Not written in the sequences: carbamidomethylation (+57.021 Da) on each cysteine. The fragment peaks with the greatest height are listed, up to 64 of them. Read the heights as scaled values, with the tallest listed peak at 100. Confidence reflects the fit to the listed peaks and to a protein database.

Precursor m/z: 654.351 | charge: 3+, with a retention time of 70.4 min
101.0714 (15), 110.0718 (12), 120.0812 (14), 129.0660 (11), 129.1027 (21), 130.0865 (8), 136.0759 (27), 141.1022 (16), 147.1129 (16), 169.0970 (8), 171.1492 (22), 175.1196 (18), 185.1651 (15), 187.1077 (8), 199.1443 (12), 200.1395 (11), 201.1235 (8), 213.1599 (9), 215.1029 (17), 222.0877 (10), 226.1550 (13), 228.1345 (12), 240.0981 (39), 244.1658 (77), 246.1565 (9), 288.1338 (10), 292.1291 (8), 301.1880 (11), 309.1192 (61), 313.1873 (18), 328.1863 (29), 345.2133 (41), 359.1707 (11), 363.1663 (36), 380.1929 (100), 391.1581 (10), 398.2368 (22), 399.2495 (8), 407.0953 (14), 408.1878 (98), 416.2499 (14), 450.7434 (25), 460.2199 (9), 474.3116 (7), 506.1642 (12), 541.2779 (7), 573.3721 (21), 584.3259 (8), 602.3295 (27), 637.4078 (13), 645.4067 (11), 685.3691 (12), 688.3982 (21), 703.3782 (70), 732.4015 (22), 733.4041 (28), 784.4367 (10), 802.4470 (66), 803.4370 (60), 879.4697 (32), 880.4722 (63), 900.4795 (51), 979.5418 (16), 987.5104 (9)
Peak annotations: 175.12 y1 | 573.37 y5 | 688.40 y6 | 900.48 y8 | 450.74 y8++ | 987.51 y9 | 199.14 b2 | 313.19 b3 | 171.15 a2 | 101.07 imm(Q) | 136.08 imm(Y)
Best match: VVNIASYQVSPN[Deamidated]DVVSIR 90%
Modifications: deamidation on N12; Chemical formula: C86H141N23O29; Matched intensity: 16%; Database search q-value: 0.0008

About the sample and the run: For digestion, trypsin was used. Instrument: Q Exactive HF, HCD.